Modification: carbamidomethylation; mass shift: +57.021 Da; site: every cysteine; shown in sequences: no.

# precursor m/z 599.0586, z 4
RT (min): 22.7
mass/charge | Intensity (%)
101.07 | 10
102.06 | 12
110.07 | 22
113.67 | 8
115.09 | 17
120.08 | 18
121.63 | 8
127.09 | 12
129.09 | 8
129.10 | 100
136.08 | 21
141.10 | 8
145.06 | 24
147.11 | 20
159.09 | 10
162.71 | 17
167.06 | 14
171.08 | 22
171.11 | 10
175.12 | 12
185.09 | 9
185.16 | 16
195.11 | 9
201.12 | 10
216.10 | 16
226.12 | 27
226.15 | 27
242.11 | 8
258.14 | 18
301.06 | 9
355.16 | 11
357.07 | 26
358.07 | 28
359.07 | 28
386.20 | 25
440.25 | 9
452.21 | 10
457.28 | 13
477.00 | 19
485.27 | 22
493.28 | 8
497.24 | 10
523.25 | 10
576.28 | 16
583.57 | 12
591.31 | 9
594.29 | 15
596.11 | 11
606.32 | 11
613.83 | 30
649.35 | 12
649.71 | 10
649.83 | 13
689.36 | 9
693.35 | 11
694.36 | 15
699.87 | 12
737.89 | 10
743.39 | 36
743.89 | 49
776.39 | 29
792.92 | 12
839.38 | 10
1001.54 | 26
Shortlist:
#1 SGAPPPSGSAVSTAPQPKPADKMSK, probability 99%
PTMs: none
Chemical formula: C102H169N29O35S
Calculated mass: 2392.2057 Da
Error: -0.2 ppm
Matched intensity: 45%
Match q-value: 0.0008
Measured neutral mass: 2392.205 Da
Order taken from the database: S1-G2, P5-S7, G8-A10, P15-Q16, P17-K18, P19-D21, K22-S24
Assignments: Q immonium = 101.07; y1-H2O = 129.10; b2 = 145.06; y1 = 147.11; b3 = 216.10; internal GAP = 226.12; internal PSG = 242.11; internal SAV = 258.14; y4 = 493.28; internal PPPSGS = 523.25; b7-H2O = 576.28; b7 = 594.29; y11++ = 613.83; y12++ = 649.35; y21+++ = 694.36; y13++ = 699.87; y14++ = 743.39; y14++ M+1 = 743.89; y7 = 776.39; y15++ = 792.92; y9 = 1001.54

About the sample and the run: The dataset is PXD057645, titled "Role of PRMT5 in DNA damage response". In terms of species, the sample is from Homo sapiens. Proteolysis: trypsin. Data were collected with HCD fragmentation on Orbitrap Exploris 240.